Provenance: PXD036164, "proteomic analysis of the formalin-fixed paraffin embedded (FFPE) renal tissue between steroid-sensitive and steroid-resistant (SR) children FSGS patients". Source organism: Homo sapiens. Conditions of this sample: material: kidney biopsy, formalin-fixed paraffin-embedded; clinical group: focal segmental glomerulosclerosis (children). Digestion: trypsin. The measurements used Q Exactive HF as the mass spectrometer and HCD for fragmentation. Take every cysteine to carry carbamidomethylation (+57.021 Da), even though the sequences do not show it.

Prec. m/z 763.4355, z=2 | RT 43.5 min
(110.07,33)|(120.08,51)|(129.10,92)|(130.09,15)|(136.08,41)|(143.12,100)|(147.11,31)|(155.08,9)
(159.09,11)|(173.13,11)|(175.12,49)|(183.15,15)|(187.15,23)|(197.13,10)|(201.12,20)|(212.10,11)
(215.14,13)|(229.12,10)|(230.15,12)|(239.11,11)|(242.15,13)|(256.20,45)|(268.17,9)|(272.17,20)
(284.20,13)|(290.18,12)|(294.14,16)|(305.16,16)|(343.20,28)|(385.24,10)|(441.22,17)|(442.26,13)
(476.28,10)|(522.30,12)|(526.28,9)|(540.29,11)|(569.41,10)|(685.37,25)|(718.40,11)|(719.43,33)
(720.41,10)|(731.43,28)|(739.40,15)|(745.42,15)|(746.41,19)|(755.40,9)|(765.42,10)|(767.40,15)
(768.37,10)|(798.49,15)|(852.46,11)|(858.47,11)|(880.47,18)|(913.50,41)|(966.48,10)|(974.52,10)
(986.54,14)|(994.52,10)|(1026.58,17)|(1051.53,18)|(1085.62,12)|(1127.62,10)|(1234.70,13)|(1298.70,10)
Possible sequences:
1) KVFLQQLEVFM[+15.9949]K: 90%
Mods: oxidation on M11; Chemical formula: C72H116N16O18S; Precursor mass error: +12.5 ppm; Intensity explained: 24%; Backbone bonds with an ion: 5 of 11; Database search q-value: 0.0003; From protein: Betaine--homocysteine S-methyltransferase 1 (BHMT, Q93088); Protein positions: 139-150; Protein's organism: Homo sapiens; Measured neutral mass: 1524.856 Da
Peak assignments: 120.08: immonium F | 129.10: y1-H2O+ | 130.09: y1-NH3+ | 147.11: y1+ | 230.15: y2-CH4SO+ | 294.14: y2+ | 441.22: y3+ | 540.29: y4+ | 731.43: precursor-CH4SO++ | 1085.62: b9+ | 1298.70: y10+